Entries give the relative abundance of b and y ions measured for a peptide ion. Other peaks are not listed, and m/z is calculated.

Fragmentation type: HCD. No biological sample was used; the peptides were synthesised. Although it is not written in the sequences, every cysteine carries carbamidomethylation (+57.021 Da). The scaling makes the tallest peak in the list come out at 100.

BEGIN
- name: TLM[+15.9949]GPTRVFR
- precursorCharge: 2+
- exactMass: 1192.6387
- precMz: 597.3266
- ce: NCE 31
175.119 100 (y1), 215.139 42 (b2),
322.187 10 (y2), 388.232 4 (y6++),
416.743 26 (y7++), 421.256 10 (y3),
490.261 13 (y8++), 546.803 3 (y9++),
773.397 3 (b7), 775.457 3 (y6),
832.479 4 (y7), 872.466 8 (b8),
1019.534 24 (b9)
END

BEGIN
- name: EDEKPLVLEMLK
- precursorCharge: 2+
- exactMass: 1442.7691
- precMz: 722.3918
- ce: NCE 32
147.113 16 (y1), 245.077 12 (b2),
260.197 10 (y2), 374.119 7 (b3),
391.237 10 (y3), 462.755 1 (b8++),
471.788 6 (y8++), 520.280 9 (y4),
527.277 1 (b9++), 535.836 9 (y9++),
599.267 1 (b5), 600.357 4 (y10++),
633.364 12 (y5), 657.870 3 (y11++),
712.351 1 (b6), 732.432 9 (y6),
811.420 3 (b7), 845.516 4 (y7),
942.569 100 (y8), 1053.546 7 (b9),
1070.664 5 (y9), 1184.587 4 (b10),
1199.707 2 (y10), 1297.671 1 (b11)
END

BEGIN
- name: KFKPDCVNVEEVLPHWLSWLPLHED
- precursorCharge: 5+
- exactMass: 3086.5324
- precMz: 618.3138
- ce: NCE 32
134.045 3 (y1), 276.171 7 (b2),
305.645 29 (y5++), 362.187 3 (y6++),
400.146 42 (y3), 404.266 7 (b3),
438.226 4 (b7++), 478.238 2 (y11+++),
495.247 13 (b8++), 513.230 8 (y4),
544.781 12 (b9++), 598.307 4 (b15+++),
609.303 11 (b10++), 610.283 100 (y5),
616.345 2 (b5), 660.333 9 (b16+++),
673.824 18 (b11++), 698.028 3 (b17+++),
723.358 16 (b12++), 723.367 16 (y6),
727.038 3 (b18+++), 765.380 3 (y12++),
779.900 3 (b13++), 828.427 2 (b14++),
875.444 6 (b7), 896.956 7 (b15++),
989.487 5 (b8), 989.996 5 (b16++),
1046.538 3 (b17++), 1088.556 3 (b9),
1090.054 10 (b18++)
END

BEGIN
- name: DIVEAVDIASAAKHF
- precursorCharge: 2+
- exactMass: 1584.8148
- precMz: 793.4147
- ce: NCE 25
166.086 5 (y1), 229.118 86 (b2),
303.145 40 (y2), 328.187 53 (b3),
431.240 15 (y3), 457.229 49 (b4),
502.277 15 (y4), 528.266 87 (b5),
529.785 3 (y10++), 565.304 23 (y11++),
573.314 12 (y5), 627.335 37 (b6),
629.825 43 (y12++), 660.346 44 (y6),
679.359 100 (y13++), 710.875 31 (b14++),
731.383 64 (y7), 735.901 12 (y14++),
742.362 30 (b7), 844.468 36 (y8),
855.446 20 (b8), 926.483 15 (b9),
959.495 95 (y9), 1013.515 4 (b10),
1058.563 58 (y10), 1084.552 2 (b11),
1129.600 47 (y11), 1155.589 5 (b12),
1258.643 35 (y12), 1357.711 8 (y13)
END

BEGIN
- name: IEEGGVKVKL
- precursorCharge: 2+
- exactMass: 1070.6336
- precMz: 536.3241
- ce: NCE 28
132.102 8 (y1), 243.134 94 (b2),
260.197 16 (y2), 350.739 2 (y7++),
359.265 5 (y3), 372.177 11 (b3),
415.261 26 (y8++), 429.198 2 (b4),
470.777 33 (b9++), 479.782 48 (y9++),
486.219 2 (b5), 487.360 10 (y4),
585.288 5 (b6), 586.429 3 (y5),
643.450 7 (y6), 700.472 38 (y7),
713.383 3 (b7), 812.451 17 (b8),
829.514 100 (y8), 940.546 9 (b9),
958.557 37 (y9)
END

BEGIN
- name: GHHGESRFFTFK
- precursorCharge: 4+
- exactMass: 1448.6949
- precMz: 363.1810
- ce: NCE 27
147.113 100 (y1), 166.577 48 (b3++),
195.088 63 (b2), 254.453 13 (b7+++),
259.609 15 (b5++), 294.181 36 (y2),
303.476 22 (b8+++), 332.147 32 (b3),
352.498 17 (b9+++), 381.176 25 (b7++),
386.181 23 (b10+++), 419.212 31 (y10+++),
454.710 56 (b8++), 464.898 62 (y11+++),
466.753 72 (y7++), 528.244 98 (b9++),
531.274 18 (y8++), 559.785 39 (y9++),
578.768 81 (b10++), 628.315 17 (y10++),
689.366 14 (y5)
END